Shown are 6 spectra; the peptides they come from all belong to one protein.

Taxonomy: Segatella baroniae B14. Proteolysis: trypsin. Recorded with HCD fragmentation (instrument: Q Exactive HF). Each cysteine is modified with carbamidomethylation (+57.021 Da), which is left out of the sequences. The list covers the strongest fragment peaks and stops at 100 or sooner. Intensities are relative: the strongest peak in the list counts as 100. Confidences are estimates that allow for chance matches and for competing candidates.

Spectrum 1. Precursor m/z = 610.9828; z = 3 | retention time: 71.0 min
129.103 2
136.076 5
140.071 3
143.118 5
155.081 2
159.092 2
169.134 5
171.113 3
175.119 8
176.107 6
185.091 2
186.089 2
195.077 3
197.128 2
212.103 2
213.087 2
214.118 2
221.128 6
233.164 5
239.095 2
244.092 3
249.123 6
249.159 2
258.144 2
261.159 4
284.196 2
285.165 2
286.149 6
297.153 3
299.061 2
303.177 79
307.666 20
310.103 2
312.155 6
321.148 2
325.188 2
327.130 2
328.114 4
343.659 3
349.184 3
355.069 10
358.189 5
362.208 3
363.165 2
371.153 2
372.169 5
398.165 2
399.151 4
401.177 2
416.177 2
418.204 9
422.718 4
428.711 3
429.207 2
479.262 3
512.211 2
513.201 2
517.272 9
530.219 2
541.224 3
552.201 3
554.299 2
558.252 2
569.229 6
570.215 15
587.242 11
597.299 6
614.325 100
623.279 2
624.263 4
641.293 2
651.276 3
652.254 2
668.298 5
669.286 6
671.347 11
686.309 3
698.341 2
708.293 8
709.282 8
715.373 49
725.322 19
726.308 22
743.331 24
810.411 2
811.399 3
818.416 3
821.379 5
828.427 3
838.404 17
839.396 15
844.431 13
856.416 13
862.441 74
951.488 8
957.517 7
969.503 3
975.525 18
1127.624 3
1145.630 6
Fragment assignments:
y1 +R 175.119
y2 +Q 303.177
y3 +D 418.204
y4 +V 517.272
y5 +P 614.325
y5++ 307.666
y6 +T 715.373
y6++ 358.189
y7 +F 862.441
y8 +L 975.525
y10 +GL 1145.630
b4 416.177
b5 +N 530.219
b6 +G 587.242
b7 +V 686.309
b8 +G 743.331
b9 +L 856.416
b10 +L 969.503
y2-H2O 285.165
y2-NH3 286.149
y3-NH3 401.177
y5-NH3 597.299
y6-NH3 698.341
y6-H2O++ 349.184
y7-H2O 844.431
y7-H2O++ 422.718
y8-H2O 957.517
y8-H2O++ 479.262
y10-H2O 1127.624
b2-H2O 212.103
b2-NH3 213.087
b3-H2O 327.130
b3-NH3 328.114
b4-H2O 398.165
b4-NH3 399.151
b5-H2O 512.211
b6-H2O 569.229
b6-NH3 570.215
b7-H2O 668.298
b7-NH3 669.286
b8-H2O 725.322
b8-NH3 726.308
b9-H2O 838.404
b9-NH3 839.396
b10-H2O 951.488
internal-GL-CO 143.118
internal-PV-CO 169.134
internal-GL 171.113
internal-AN 186.089
internal-PV 197.128
internal-GVG 214.118
internal-FT-CO 221.128
internal-LF-CO 233.164
internal-DQ 244.092
internal-FT 249.123
internal-LF 261.159
internal-GLL 284.196
internal-PVD 312.155
internal-LFT 362.208
Best match: QTDANGVGLLFTPVDQR 0.99

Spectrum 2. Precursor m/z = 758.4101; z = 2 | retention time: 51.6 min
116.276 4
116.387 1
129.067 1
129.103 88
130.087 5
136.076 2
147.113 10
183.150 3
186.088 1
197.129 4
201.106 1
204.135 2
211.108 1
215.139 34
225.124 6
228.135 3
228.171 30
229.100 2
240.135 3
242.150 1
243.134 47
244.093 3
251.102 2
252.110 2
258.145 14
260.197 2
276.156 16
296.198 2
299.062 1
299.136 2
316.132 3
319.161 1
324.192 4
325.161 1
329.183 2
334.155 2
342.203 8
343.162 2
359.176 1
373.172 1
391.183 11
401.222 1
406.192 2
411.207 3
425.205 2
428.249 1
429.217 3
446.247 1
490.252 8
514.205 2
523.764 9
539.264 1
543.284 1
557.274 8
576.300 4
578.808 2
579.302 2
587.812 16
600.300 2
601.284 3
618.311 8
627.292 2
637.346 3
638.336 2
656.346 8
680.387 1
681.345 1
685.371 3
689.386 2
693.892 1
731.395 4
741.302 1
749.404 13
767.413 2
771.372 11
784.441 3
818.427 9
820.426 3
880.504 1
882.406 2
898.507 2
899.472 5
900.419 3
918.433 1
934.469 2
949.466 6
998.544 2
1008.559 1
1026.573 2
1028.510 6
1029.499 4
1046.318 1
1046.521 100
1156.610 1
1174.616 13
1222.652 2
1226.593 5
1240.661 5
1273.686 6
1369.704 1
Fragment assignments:
y1 +K 147.113
y2 +E 276.156
y3 +D 391.183
y4 +V 490.252
y5 +Q 618.311
y6 +I 731.395
y7 +S 818.427
y8 +M 949.466
y9 +P 1046.521
y9++ 523.764
y10 +K 1174.616
y10++ 587.812
y11 +V 1273.686
y11++ 637.346
y12++ +I 693.892
b2 +EI 243.134
b3 +V 342.203
b8 898.507
b9 +Q 1026.573
b11 +VD 1240.661
b12 +E 1369.704
y1-H2O 129.103
y1-NH3 130.087
y2-H2O 258.145
y3-H2O 373.172
y5-H2O 600.300
y5-NH3 601.284
y9-H2O 1028.510
y9-NH3 1029.499
y10-H2O 1156.610
y10-H2O++ 578.808
y10-NH3++ 579.302
y12-NH3++ 685.371
b2-H2O 225.124
b3-H2O 324.192
b6-H2O 680.387
b7-H2O 767.413
b8-H2O 880.504
b9-H2O 1008.559
b11-H2O 1222.652
a2 215.139
precursor-H2O++ 749.404
internal-PM-CO 201.106
internal-QV 228.135
internal-VK 228.171
internal-PM 229.100
internal-IQ 242.150
internal-PMS 316.132
internal-SIQ 329.183
internal-QVD 343.162
internal-SIQV 428.249
internal-PMSI 429.217
internal-PMSIQ 557.274
internal-PMSIQV 656.346
Best match: EIVKPMSIQVDEK 0.99

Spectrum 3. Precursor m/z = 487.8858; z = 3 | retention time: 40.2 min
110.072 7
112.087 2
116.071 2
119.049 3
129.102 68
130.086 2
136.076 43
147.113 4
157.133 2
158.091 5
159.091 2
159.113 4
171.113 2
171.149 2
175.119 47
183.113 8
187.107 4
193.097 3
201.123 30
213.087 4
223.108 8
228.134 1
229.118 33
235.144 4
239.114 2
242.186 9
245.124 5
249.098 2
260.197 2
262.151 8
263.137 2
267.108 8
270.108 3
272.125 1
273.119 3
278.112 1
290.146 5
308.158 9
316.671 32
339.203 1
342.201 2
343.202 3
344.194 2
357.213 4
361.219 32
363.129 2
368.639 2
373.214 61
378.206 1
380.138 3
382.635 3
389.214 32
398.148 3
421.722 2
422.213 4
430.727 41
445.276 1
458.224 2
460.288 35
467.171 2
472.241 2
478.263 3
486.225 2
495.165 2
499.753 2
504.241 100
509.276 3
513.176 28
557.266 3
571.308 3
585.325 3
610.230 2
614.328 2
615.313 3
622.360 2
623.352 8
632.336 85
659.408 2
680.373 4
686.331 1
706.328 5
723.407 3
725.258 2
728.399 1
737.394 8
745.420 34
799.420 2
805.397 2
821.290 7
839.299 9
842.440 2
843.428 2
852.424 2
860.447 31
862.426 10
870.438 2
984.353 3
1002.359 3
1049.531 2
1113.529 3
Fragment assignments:
y1 +R 175.119
y2 +S 262.151
y3 +V 361.219
y4 +V 460.288
y5 +Y 623.352
y6 +G 680.373
y7 +G 737.394
y8 +D 852.424
b2 +HE 267.108
b3 +M 398.148
b4 +D 513.176
b5 +P 610.230
b6 +D 725.258
b6++ 363.129
b8 +GG 839.299
b9 +Y 1002.359
y1-NH3 158.091
y2-NH3 245.124
y3-NH3 344.194
b2-H2O 249.098
b3-H2O 380.138
b4-H2O 495.165
b7-H2O++ 382.635
b8-H2O 821.290
b9-H2O 984.353
a2 239.114
internal-PDG 270.108
internal-GGY 278.112
imm(H) 110.072
imm(R-NH3) 112.087
imm(Y) 136.076
Best match: HEMDPDGGYVVSR 0.99
Further peaks fit a co-eluting peptide: IDIKDVDR/2 at m/z 487.27, with b2 229.118, y2 290.146, b3 342.201, y3 389.214, y4 504.241, b5 585.325, y5 632.336, y6 745.420, b7 799.420, y7 860.447

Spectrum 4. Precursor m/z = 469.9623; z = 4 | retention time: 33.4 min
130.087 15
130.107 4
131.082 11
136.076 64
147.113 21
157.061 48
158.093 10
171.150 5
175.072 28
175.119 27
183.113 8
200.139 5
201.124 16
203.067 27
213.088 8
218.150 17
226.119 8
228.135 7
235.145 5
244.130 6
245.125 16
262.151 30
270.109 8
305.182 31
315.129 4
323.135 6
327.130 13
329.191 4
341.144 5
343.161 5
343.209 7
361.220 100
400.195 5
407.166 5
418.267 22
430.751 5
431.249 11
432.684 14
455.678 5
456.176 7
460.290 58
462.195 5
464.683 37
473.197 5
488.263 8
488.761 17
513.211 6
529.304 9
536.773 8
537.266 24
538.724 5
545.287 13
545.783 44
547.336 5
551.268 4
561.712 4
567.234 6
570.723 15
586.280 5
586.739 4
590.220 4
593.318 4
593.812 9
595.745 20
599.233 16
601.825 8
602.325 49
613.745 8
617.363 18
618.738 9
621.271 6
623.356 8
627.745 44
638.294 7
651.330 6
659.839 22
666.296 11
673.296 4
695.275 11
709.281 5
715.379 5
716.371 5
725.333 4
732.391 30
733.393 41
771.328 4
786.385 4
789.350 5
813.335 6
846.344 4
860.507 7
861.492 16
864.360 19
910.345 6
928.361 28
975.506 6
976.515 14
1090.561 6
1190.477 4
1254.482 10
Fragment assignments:
y1 +R 175.119
y2 +S 262.151
y3 +V 361.220
y4 +V 460.290
y5 +Y 623.356
b4 400.195
b6 +HE 666.296
b7 +M(ox) 813.335
b7++ 407.166
b8 +D 928.361
b8++ 464.683
b9++ +P 513.211
b10++ +D 570.723
b11++ +G 599.233
b12 +G 1254.482
b12++ 627.745
b13++ +Y 709.281
y1-NH3 158.093
y2-NH3 245.125
y3-H2O 343.209
b8-CH4SO 864.360
b8-H2O 910.345
b8-H2O++ 455.678
b12-CH4SO 1190.477
b12-H2O++ 618.738
internal-PDG 270.109
internal-PDGG 327.130
imm(Y) 136.076
Best match: GADRHEM(ox)DPDGGYVVSR 0.99
Further peaks fit a co-eluting peptide: SDLNDKDAQLSAK/3 at m/z 468.90, with y1 147.113, b2 203.067, y2 218.150, y3 305.182, y4 418.267, y6 617.363, y7 732.391, y9 975.506

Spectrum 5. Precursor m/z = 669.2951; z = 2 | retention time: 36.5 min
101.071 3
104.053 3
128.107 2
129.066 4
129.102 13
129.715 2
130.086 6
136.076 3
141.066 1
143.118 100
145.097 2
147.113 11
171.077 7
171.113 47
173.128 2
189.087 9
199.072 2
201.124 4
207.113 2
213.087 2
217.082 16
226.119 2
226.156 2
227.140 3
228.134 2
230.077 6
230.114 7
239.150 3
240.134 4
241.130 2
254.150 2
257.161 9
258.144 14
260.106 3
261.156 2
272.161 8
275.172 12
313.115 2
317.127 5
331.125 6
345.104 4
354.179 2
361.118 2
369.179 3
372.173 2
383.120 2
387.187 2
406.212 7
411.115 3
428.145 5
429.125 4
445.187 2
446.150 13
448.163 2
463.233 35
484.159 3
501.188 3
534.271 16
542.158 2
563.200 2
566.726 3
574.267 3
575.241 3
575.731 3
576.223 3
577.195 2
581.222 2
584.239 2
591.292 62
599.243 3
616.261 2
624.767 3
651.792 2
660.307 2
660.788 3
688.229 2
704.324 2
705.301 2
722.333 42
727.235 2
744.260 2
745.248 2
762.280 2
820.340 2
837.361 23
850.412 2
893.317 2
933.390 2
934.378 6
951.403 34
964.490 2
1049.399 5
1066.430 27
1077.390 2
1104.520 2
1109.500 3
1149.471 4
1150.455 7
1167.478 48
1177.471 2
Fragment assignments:
y1 +K 147.113
y2 +Q 275.172
y3 +M 406.212
y4 +G 463.233
y5 +A 534.271
y6 +G 591.292
y7 +M 722.333
y8 +D 837.361
y9 +N 951.403
y10 +D 1066.430
y11 +T 1167.478
y11++ 584.239
b2 +AV 171.113
b3 +T 272.161
b4 +D 387.187
b6 +ND 616.261
y1-H2O 129.102
y1-NH3 130.086
y2-H2O 257.161
y2-NH3 258.144
y6-NH3 574.267
y7-NH3 705.301
y8-NH3 820.340
y9-H2O 933.390
y9-NH3 934.378
y10-NH3 1049.399
y11-H2O 1149.471
y11-NH3 1150.455
y11-H2O++ 575.241
y11-NH3++ 575.731
y12-H2O++ 624.767
b3-H2O 254.150
b4-H2O 369.179
a2 143.118
precursor-NH3++ 660.788
internal-GA 129.066
internal-VT-CO 173.128
internal-TD-CO 189.087
internal-TD-H2O 199.072
internal-VT 201.124
internal-TD 217.082
internal-DN 230.077
internal-MQ 260.106
internal-TDN-H2O 313.115
internal-GMQ 317.127
internal-TDN 331.125
internal-DND 345.104
internal-NDM 361.118
internal-TDND 446.150
imm(Q) 101.071
imm(M) 104.053
Best match: AVTDNDMGAGMQK 0.99

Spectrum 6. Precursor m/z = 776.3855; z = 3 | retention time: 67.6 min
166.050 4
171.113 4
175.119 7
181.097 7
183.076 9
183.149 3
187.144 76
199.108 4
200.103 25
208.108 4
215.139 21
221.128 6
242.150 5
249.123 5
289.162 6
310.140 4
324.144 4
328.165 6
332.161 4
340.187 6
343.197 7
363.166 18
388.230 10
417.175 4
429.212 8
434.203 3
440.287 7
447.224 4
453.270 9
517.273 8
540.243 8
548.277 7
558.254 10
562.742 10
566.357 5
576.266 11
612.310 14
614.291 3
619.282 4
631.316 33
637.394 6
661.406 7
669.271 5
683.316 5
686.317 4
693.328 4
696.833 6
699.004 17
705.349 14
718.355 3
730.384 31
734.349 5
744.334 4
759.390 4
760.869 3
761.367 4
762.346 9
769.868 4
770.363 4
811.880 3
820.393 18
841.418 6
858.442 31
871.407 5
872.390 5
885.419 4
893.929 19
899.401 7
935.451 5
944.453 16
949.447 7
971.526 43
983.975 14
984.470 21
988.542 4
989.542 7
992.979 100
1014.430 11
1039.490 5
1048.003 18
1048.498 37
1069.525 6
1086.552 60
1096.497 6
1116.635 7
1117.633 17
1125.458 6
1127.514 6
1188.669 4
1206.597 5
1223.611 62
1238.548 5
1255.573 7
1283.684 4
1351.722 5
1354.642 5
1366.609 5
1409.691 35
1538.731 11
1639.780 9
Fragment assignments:
y1 +R 175.119
y2 +N 289.162
y3 +V 388.230
y4 +E 517.273
y5 +N 631.316
y6 +V 730.384
y7 +Q 858.442
y8 +L 971.526
y9 +D 1086.552
y10 +H 1223.611
y10++ 612.310
y11 +W 1409.691
y11++ 705.349
y12 +E 1538.731
y12++ 769.868
y13 +T 1639.780
y13++ 820.393
y14++ +F 893.929
y15++ +T 944.453
y16++ +P 992.979
b2 +TL 215.139
b3 +Q 343.197
y5-NH3 614.291
y7-NH3 841.418
y9-NH3 1069.525
y11-NH3++ 696.833
y12-H2O++ 760.869
y13-NH3++ 811.880
y14-NH3++ 885.419
y15-H2O++ 935.451
y16-H2O++ 983.975
y16-NH3++ 984.470
y17-H2O++ 1048.003
y17-NH3++ 1048.498
a2 187.144
internal-PT-CO 171.113
internal-PT-H2O 181.097
internal-PT 199.108
internal-TF-CO 221.128
internal-LQ 242.150
internal-TF 249.123
internal-WH 324.144
internal-TEW 417.175
internal-PTFT 447.224
internal-PTFTE 576.266
internal-PTFTEW 762.346
y12-H2O++ isotope 761.367
y12++ isotope 770.363
Best match: TLQPTFTEWHDLQVNEVNR 0.99

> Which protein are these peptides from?
Beta-galactosidase (PBR_1723, D8DW02).

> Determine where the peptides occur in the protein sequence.
TLQPTFTEWHDLQVNEVNR (29-47), GADRHEMDPDGGYVVSR (373-389), HEMDPDGGYVVSR (377-389), EIVKPMSIQVDEK (588-600), AVTDNDMGAGMQK (821-833), QTDANGVGLLFTPVDQR (972-988).

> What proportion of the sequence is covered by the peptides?
79 of 1064 residues covered (7%).